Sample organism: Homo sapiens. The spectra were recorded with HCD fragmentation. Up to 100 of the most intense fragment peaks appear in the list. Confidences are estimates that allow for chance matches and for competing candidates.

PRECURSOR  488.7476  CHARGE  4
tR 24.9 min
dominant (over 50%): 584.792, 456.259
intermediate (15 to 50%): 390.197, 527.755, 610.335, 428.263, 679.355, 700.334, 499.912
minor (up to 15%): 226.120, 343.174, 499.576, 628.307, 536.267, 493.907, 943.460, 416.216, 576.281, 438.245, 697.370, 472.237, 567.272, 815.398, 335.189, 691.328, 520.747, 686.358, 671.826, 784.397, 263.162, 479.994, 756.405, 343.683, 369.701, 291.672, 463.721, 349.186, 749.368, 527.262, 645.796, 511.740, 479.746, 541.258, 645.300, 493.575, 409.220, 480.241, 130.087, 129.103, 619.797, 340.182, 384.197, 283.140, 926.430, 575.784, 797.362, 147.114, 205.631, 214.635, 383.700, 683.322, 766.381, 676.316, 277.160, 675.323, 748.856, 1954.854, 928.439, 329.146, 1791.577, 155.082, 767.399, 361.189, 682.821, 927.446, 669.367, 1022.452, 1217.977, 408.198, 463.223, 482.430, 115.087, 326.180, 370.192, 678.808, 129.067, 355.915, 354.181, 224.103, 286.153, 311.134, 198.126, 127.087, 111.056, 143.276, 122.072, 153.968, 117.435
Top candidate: Q(deam)RGLPGSSPQQENRPGDK
Conf.: very strong, 99%
Modified residues: deamidation on Q1 | Molecular formula: C79H130N28O30 | Monoisotopic mass: 1950.9508 Da | Matched intensity: 77% | Bond coverage: 13 of 17 | Measured neutral mass: 1950.961 Da | Residues whose order the peaks leave open: Q1-R2, N13-R14, P15-D17
Assignments:
584.792 y10^2
456.259 b4
390.197 y10^3
527.755 y9-NH3^2
610.335 b6
428.263 a4
679.355 b7-H2O
700.334 y13^2
499.912 y14^3 13C
226.120 internal PQ
343.174 b3
499.576 y14^3
628.307 y11^2
536.267 y9^2
943.460 y8
416.216 y4
576.281 y10-NH3^2
438.245 b4-H2O
697.370 b7
472.237 y8^2
815.398 y7
691.328 y13-H2O^2
686.358 y6
671.826 y12^2
784.397 b8
756.405 a8
343.683 y6^2
463.721 y8-NH3^2
349.186 b7^2
527.262 y9-H2O^2
130.087 y1-NH3
129.103 y1-H2O
619.797 y11-NH3^2
340.182 b7-H2O^2
926.430 y8-NH3
575.784 y10-H2O^2
147.114 y1
383.700 b8-H2O^2
766.381 b8-H2O
277.160 b5^2
748.856 y14^2
329.146 internal PGSS
155.082 internal PG
669.367 a7
463.223 y8-H2O^2
354.181 internal PQQ
286.153 b2
198.126 internal PQ-CO
127.087 internal PG-CO